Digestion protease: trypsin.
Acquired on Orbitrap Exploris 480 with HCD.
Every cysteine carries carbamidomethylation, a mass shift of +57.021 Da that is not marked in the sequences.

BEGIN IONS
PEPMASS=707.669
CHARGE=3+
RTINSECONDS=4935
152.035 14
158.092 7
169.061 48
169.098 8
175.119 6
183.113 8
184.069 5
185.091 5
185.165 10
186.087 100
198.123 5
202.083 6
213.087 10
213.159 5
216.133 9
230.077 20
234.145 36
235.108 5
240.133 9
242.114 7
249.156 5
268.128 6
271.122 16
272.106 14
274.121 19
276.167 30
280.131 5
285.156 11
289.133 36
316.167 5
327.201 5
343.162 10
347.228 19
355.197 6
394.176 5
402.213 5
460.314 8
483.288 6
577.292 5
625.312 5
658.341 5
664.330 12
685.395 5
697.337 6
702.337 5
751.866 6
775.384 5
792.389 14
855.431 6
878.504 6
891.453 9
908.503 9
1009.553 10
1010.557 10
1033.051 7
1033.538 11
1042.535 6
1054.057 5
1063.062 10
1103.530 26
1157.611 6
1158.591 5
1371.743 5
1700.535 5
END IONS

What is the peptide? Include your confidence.
NDINPAFVM[Oxidation]PDVQSSVDTR, 99%

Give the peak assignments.
y1-NH3+ = 158.092 | y1+ = 175.119 | a2+ = 202.083 | b2+ = 230.077 | y2+ = 276.167 | int PAF = 316.167 | b3+ = 343.162 | y5+ = 577.292 | y6+ = 664.330 | y14-H2O++ = 775.384 | y7+ = 792.389 | y8+ = 891.453 | y10+ = 1103.530